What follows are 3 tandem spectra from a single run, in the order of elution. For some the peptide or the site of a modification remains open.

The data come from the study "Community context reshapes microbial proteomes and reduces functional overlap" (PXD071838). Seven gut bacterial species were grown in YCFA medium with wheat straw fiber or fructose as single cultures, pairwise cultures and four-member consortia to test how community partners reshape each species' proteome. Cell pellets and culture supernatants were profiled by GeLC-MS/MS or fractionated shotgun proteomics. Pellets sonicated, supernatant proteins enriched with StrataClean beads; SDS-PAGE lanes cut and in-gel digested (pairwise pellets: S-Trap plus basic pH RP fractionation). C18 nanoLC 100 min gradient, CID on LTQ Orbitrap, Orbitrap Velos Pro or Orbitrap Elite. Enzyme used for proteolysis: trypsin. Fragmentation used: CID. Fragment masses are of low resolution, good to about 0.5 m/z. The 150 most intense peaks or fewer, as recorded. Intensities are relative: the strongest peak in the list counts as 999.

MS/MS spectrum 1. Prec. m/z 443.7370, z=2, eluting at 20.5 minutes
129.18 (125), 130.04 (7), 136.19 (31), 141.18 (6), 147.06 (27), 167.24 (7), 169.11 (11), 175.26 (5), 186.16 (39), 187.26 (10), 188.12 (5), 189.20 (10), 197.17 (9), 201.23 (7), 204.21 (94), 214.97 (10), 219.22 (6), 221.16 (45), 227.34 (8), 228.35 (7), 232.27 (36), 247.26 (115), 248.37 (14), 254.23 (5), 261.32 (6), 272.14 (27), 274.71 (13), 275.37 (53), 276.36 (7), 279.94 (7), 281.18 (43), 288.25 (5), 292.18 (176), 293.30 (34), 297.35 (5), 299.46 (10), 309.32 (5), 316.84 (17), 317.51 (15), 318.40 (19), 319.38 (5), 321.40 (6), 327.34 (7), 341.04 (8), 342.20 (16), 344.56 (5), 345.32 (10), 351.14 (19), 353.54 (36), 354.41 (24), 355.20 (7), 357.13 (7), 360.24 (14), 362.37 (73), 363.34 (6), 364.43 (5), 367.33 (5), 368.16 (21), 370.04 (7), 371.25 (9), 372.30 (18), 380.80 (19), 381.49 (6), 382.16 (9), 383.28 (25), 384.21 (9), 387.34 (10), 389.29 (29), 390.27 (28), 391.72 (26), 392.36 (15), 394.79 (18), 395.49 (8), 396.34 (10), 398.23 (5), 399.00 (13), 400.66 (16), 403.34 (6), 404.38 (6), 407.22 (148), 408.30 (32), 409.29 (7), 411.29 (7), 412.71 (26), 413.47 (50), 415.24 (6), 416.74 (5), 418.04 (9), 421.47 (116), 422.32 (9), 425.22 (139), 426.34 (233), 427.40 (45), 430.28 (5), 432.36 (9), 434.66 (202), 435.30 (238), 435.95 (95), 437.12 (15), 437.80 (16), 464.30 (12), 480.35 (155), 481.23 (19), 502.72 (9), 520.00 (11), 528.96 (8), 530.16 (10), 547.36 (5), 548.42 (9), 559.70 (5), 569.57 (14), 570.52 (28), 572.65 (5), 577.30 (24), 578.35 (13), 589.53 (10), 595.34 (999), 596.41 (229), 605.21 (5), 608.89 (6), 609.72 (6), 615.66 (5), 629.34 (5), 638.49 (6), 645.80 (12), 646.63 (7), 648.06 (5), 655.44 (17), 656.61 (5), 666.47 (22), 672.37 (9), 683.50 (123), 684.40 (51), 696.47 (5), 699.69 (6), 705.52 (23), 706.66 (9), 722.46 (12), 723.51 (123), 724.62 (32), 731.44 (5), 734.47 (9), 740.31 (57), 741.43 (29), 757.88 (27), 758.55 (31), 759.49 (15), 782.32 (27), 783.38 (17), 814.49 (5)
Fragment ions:
129.18  y1-H2O
147.06  y1
186.16  y2-H2O
204.21  y2
292.18  b2
389.29  b3-H2O
407.22  b3
408.30  b3 13C
434.66  parent-H2O++
480.35  y4
481.23  y4 13C
577.30  y5-H2O
595.34  y5
596.41  y5 13C
683.50  b5
684.40  b5 13C
705.52  y6-H2O
706.66  y6-H2O 13C
723.51  y6
724.62  y6 13C
740.31  b6
741.43  b6 13C
Proposed peptides:
1. YKDYIGK, probability 0.95

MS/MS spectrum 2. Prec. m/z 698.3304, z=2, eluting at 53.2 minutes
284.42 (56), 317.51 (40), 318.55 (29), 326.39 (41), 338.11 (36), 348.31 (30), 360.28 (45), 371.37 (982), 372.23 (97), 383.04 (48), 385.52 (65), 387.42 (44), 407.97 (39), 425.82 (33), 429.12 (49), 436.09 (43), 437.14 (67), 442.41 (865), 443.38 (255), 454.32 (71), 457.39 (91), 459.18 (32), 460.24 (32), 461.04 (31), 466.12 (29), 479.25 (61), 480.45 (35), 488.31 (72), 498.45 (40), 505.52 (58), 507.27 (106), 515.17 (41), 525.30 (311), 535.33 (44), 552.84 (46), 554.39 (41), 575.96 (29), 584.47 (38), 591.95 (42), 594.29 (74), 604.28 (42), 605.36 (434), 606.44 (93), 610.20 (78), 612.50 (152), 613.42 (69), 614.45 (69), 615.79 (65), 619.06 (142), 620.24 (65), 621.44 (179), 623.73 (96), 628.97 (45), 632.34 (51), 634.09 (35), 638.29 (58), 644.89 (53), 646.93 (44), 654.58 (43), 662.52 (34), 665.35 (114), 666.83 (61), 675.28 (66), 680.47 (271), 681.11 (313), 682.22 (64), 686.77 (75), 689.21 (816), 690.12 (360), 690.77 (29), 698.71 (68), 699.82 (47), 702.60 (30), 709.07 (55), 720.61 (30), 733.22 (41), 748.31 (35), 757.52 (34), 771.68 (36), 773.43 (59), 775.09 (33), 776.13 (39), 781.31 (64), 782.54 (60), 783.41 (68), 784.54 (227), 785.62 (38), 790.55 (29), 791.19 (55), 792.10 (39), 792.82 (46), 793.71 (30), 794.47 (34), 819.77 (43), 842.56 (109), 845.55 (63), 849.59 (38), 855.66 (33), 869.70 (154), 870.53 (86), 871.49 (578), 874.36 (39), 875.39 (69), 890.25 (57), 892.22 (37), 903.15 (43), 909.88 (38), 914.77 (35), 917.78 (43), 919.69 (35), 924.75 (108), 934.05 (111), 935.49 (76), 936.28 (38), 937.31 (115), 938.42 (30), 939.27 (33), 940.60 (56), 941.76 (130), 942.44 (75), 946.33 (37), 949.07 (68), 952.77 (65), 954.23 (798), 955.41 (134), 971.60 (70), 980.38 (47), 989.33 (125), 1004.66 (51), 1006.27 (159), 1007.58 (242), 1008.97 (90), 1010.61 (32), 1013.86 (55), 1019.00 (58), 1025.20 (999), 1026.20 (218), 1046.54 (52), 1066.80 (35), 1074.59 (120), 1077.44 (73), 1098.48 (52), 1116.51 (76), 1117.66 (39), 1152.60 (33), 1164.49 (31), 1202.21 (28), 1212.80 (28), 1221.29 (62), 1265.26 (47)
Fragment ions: no ion series assigned
Proposed peptides: no reliable match

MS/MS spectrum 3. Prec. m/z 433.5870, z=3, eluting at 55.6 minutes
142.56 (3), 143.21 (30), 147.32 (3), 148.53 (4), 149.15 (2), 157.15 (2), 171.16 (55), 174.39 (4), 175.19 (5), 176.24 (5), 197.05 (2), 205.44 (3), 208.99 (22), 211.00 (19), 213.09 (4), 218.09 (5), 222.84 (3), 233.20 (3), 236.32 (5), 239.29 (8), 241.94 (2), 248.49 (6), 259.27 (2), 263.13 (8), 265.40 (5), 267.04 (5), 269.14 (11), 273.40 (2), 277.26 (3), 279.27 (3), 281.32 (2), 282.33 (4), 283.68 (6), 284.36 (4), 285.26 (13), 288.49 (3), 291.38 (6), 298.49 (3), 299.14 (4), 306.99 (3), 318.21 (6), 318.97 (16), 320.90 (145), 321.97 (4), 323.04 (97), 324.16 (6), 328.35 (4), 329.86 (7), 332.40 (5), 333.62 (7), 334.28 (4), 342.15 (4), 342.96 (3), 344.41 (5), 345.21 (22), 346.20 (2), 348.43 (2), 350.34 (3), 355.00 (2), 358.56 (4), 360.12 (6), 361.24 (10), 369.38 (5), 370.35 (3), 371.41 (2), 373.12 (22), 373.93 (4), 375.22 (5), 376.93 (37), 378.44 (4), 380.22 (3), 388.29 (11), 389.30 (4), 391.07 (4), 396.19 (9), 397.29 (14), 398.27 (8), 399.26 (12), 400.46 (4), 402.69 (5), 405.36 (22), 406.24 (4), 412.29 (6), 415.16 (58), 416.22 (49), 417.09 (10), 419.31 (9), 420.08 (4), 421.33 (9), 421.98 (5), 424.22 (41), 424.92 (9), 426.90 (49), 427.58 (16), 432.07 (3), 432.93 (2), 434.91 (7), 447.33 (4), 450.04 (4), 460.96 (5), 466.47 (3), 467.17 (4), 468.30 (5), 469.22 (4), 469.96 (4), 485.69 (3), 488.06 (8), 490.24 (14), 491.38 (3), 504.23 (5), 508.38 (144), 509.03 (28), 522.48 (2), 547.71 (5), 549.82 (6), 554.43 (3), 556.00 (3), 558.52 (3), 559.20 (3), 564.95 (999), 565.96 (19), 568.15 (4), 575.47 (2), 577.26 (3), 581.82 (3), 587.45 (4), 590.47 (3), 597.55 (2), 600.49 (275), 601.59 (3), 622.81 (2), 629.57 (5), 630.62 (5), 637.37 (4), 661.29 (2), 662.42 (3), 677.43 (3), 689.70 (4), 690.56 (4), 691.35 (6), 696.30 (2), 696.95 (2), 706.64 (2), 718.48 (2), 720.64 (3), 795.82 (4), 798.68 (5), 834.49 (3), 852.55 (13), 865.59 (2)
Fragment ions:
323.04  b6++
600.49  y10++
Proposed peptides:
1. VPSVYVEKLHK, probability 0.60